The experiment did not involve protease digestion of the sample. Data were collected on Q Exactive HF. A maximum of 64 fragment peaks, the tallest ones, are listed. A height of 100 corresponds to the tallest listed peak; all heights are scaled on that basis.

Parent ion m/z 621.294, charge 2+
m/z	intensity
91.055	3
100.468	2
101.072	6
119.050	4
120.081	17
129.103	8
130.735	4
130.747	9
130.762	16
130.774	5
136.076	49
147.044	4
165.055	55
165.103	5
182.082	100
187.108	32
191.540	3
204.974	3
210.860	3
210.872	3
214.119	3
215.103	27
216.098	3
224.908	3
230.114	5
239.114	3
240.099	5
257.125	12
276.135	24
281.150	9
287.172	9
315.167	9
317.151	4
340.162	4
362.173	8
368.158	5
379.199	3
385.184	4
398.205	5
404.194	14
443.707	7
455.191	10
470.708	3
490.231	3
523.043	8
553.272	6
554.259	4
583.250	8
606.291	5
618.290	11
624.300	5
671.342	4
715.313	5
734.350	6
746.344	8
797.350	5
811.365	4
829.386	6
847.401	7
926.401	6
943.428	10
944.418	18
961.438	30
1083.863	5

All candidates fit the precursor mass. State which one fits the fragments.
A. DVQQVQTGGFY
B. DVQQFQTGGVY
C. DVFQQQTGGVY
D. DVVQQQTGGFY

Answer: C

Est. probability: 99%
Peak labels:
  182.082 y1
  136.076 Imm-Y
  187.108 a2
  961.438 b9
  215.103 b2
  276.135 int FQ
  944.418 b9-NH3
  120.081 Imm-F
  404.194 int FQQ
  257.125 int QQ
  618.290 b5
  943.428 b9-H2O
  315.167 int TGGV
  281.150 y2
  362.173 b3
  746.344 b6
  847.401 b7
  101.072 Imm-Q
  734.350 y7-H2O
  829.386 b7-H2O
  606.291 y6-H2O
  624.300 y6
  230.114 int QT
  385.184 int QQQ
  214.119 int GGV
  490.231 b4
  216.098 int TGG